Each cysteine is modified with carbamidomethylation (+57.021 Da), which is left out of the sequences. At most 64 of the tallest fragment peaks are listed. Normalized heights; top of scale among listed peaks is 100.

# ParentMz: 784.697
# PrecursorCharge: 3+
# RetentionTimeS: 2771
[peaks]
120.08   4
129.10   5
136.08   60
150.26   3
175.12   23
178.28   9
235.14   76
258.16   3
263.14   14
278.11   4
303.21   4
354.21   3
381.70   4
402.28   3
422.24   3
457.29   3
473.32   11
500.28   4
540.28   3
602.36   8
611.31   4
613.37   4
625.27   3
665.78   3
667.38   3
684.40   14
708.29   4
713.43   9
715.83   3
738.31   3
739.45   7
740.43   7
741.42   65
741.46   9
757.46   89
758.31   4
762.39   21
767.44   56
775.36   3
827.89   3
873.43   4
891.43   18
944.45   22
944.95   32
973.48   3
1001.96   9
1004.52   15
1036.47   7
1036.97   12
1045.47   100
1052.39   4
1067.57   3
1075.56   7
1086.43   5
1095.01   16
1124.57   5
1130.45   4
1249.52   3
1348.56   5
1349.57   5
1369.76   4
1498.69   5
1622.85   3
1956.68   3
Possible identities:
  YVSDSFRDCFALECEAVKR, probability 99%
Elemental formula: C101H154N28O33S2 | Monoisotopic mass: 2351.0675 Da | Matched intensity: 56% | Bonds covered: 14 of 18 | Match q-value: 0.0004 | From protein: Phosphoenolpyruvate synthase (ppsA, P23538) | Location: 613-631 | Taxon: Escherichia coli | Precursor neutral mass: 2351.069 Da | Order not shown by the fragments: S5-C9
Interpreted peaks: 120.08: imm. F, 136.08: imm. Y, 175.12: y1, 235.14: a2, 263.14: b2, 303.21: y2, 381.70: y6²⁺, 402.28: y3, 473.32: y4, 602.36: y5, 665.78: b11-H2O²⁺, 762.39: y6, 891.43: y7, 944.45: y15²⁺, 944.95: y15²⁺ iso1, 1001.96: y16²⁺, 1004.52: y8, 1036.47: y17-H2O²⁺, 1036.97: y17-NH3²⁺, 1045.47: y17²⁺, 1075.56: y9, 1095.01: y18²⁺, 1130.45: b9, 1348.56: b11, 1349.57: b11 iso1

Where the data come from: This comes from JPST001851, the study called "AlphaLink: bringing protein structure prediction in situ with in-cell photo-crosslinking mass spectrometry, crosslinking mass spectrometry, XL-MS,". Taxon: Escherichia coli. Experimental condition: run type: fraction series; strain: K12; material: cells; treatment: photo-leucine labelling and in-cell UV crosslinking; dose: 0.75 mM photo-leucine; time: 22 h growth; medium: M9 minimal medium with 0.2% glucose; extract: membrane fraction, crosslinked peptides enriched by SCX and SEC; fraction: SCX20_SEC10. Digestion was done with trypsin. Spectrometer: Orbitrap Fusion Lumos.